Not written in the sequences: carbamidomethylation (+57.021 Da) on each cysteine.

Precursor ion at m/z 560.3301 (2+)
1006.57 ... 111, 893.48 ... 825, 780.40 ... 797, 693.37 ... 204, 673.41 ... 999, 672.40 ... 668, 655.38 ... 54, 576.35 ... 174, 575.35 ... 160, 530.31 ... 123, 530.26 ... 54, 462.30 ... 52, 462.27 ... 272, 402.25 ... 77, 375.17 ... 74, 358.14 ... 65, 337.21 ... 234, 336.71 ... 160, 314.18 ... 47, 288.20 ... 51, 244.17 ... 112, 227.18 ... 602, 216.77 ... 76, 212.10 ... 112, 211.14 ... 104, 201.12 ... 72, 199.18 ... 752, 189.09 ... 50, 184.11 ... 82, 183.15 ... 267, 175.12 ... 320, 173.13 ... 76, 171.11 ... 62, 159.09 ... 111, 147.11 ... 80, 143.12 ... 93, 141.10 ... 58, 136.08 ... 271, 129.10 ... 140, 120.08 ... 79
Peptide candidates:
* ILISYQVQR (prob. 99%)
Modified residues: none | Mass error: +0.8 ppm | Matched intensity: 49% | Bonds covered: 7 of 8 | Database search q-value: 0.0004 | Measured neutral mass: 1118.646 Da | Residues whose order the peaks leave open: V7-Q8
Assignments:
1006.57 ... 111 "y8", 893.48 ... 825 "y7", 780.40 ... 797 "y6", 693.37 ... 204 "y5", 673.41 ... 999 "n/a", 672.40 ... 668 "n/a", 655.38 ... 54 "n/a", 576.35 ... 174 "n/a", 575.35 ... 160 "n/a", 530.31 ... 123 "y4", 530.26 ... 54 "n/a", 462.30 ... 52 "n/a", 462.27 ... 272 "n/a", 402.25 ... 77 "y3", 375.17 ... 74 "n/a", 358.14 ... 65 "n/a", 337.21 ... 234 "n/a", 336.71 ... 160 "n/a", 314.18 ... 47 "n/a", 288.20 ... 51 "n/a", 244.17 ... 112 "n/a", 227.18 ... 602 "b2", 216.77 ... 76 "n/a", 212.10 ... 112 "n/a", 211.14 ... 104 "n/a", 201.12 ... 72 "int(IS)", 199.18 ... 752 "a2", 189.09 ... 50 "n/a", 184.11 ... 82 "n/a", 183.15 ... 267 "n/a", 175.12 ... 320 "y1", 173.13 ... 76 "int(IS-CO)", 171.11 ... 62 "n/a", 159.09 ... 111 "n/a", 147.11 ... 80 "n/a", 143.12 ... 93 "n/a", 141.10 ... 58 "n/a", 136.08 ... 271 "imm(Y)", 129.10 ... 140 "n/a", 120.08 ... 79 "n/a"

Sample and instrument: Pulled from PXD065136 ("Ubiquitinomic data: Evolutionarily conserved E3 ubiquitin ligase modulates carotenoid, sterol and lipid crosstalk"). Sample: Phaffia rhodozyma. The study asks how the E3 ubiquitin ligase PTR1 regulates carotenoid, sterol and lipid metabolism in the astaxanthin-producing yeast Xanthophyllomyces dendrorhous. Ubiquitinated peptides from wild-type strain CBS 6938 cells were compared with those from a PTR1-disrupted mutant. Sample details: strain: CBS 6938; genotype: wild type; material: cells; time: 12 h culture; extract: K-ε-GG ubiquitin remnant peptide enrichment. Digestion: trypsin. The mass spectrometer used was Q Exactive HF-X, with HCD as the fragmentation method.